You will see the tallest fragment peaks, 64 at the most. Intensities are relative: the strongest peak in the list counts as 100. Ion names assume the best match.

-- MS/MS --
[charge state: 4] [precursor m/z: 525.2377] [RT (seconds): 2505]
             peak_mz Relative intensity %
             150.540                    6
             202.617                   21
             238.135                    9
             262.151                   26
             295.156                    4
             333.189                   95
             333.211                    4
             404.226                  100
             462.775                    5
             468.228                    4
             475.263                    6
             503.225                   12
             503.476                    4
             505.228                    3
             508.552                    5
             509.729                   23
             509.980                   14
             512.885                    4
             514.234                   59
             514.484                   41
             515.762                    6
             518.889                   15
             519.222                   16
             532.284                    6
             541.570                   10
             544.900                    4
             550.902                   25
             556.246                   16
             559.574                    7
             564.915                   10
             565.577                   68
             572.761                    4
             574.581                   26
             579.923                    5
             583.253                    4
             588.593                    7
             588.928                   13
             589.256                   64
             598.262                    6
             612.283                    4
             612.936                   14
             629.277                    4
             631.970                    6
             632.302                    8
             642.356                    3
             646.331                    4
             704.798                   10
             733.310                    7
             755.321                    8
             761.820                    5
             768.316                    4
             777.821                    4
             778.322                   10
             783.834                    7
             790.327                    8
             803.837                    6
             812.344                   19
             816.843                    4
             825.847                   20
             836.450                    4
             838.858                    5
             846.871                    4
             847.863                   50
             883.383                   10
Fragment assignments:
m/z 404.23: y4
m/z 333.19: y3
m/z 847.86: b16^2
m/z 262.15: y2
m/z 202.62: y4^2
m/z 812.34: b15^2
m/z 883.38: b17^2
m/z 238.14: y5^2
m/z 755.32: b13^2
m/z 783.83: b14^2
m/z 475.26: y5
m/z 803.84: b15-NH3^2
m/z 532.28: y6
m/z 838.86: b16-H2O^2
m/z 583.25: b10^2
m/z 646.33: y8
m/z 295.16: y7^2
Candidates, best first:
#1 SDQYGRVFTSWTGGGAAASR and an aluminium ion in place of three protons (+23.958 Da), position not fixed by the fragments - toss-up

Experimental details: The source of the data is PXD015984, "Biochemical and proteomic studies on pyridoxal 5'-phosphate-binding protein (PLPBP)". The analysed material came from Homo sapiens. Sample details: treatment: DSSO cross-linking. The proteins were cleaved with trypsin. Precursors were fragmented using CID; instrument: Orbitrap Fusion ETD.